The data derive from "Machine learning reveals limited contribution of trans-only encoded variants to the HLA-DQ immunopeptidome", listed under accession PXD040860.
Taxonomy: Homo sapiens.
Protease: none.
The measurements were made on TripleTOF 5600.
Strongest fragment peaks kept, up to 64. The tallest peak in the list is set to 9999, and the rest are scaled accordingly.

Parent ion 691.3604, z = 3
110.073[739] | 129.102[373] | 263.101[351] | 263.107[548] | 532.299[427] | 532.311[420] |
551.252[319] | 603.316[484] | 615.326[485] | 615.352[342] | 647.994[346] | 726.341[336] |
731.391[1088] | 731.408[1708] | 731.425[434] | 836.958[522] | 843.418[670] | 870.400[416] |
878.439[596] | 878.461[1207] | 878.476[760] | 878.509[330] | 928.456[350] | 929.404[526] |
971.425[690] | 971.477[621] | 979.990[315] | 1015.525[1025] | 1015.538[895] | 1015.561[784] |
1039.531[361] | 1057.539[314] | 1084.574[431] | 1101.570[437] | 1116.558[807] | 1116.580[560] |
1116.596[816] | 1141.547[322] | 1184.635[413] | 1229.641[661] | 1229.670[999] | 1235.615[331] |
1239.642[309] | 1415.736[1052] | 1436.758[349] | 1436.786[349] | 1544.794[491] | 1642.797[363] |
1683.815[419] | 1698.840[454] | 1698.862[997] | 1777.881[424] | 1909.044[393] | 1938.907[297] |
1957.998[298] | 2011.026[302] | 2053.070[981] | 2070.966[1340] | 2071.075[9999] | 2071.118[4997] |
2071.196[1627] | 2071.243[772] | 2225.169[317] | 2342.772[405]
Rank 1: LDGNKESVITHFKEEIGR
Probability: 99%
Modified residues: none; Calculated monoisotopic mass: 2071.0698 Da; Mass error: -5.0 ppm; Intensity explained: 22%; Backbone bonds with an ion: 10 of 17; Source protein: Tax1-binding protein 1 (TAX1BP1, Q86VP1); Protein's organism: Homo sapiens; Observed mass: 2071.059 Da; Order not fixed by the main ion series: D2-N4, S7-V8, E14-R18
Explained peaks:
110.073[739] "imm(H)" | 129.102[373] "none" | 263.101[351] "none" | 263.107[548] "none" | 532.299[427] "none" | 532.311[420] "none" |
551.252[319] "none" | 603.316[484] "y5" | 615.326[485] "y10^2" | 615.352[342] "none" | 647.994[346] "none" | 726.341[336] "b7-H2O" |
731.391[1088] "none" | 731.408[1708] "y6" | 731.425[434] "none" | 836.958[522] "y14^2" | 843.418[670] "b8" | 870.400[416] "none" |
878.439[596] "none" | 878.461[1207] "none" | 878.476[760] "y7" | 878.509[330] "none" | 928.456[350] "none" | 929.404[526] "none" |
971.425[690] "none" | 971.477[621] "y17-NH3^2" | 979.990[315] "y17^2" | 1015.525[1025] "none" | 1015.538[895] "y8" | 1015.561[784] "none" |
1039.531[361] "b10-H2O" | 1057.539[314] "b10" | 1084.574[431] "none" | 1101.570[437] "none" | 1116.558[807] "none" | 1116.580[560] "y9" |
1116.596[816] "none" | 1141.547[322] "none" | 1184.635[413] "none" | 1229.641[661] "none" | 1229.670[999] "y10" | 1235.615[331] "none" |
1239.642[309] "none" | 1415.736[1052] "y12" | 1436.758[349] "none" | 1436.786[349] "none" | 1544.794[491] "y13" | 1642.797[363] "none" |
1683.815[419] "none" | 1698.840[454] "none" | 1698.862[997] "none" | 1777.881[424] "none" | 1909.044[393] "none" | 1938.907[297] "none" |
1957.998[298] "none" | 2011.026[302] "none" | 2053.070[981] "none" | 2070.966[1340] "none" | 2071.075[9999] "none" | 2071.118[4997] "none" |
2071.196[1627] "none" | 2071.243[772] "none" | 2225.169[317] "none" | 2342.772[405] "none"